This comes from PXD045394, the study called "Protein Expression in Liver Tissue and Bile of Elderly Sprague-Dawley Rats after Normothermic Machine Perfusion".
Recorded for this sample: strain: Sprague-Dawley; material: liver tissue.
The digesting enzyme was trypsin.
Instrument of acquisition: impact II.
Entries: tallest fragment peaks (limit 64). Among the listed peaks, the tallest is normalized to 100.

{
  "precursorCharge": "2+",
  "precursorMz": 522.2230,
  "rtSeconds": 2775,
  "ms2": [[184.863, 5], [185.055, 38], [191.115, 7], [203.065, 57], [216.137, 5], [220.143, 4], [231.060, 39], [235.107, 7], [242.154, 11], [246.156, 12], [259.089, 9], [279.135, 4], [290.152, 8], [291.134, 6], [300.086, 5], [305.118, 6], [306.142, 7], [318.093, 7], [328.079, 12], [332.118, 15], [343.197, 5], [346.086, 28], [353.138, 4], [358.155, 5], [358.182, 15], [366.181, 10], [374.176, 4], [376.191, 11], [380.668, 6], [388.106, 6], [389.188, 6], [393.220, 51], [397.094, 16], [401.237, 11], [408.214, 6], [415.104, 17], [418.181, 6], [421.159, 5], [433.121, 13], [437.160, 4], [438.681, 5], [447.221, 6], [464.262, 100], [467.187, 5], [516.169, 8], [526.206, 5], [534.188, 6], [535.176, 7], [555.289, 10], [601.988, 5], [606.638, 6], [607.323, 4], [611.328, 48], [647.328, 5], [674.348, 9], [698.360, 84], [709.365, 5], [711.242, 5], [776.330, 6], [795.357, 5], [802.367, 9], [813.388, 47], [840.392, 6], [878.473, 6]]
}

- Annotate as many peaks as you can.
  - 203.065: a2
- 231.060: b2
- 235.107: internal SF
- 246.156: y2
- 306.142: internal SFA
- 318.093: a3
- 328.079: b3-H2O
- 346.086: b3
- 366.181: internal FAF
- 393.220: y3
- 415.104: b4-H2O
- 433.121: b4
- 464.262: y4
- 611.328: y5
- 698.360: y6
- 813.388: y7

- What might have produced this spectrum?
  DDDSFAFAR 99%

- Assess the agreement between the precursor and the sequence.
  The error is -4.0 ppm, given a calculated m/z of 522.2251.

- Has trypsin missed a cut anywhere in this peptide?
  No site was missed.

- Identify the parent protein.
  Cystathionine beta-synthase (Cbs, P32232), residues 325 to 333.

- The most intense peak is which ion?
  The ion y4 accounts for m/z 464.262: the last 4 residues (AFAR), charge 1+.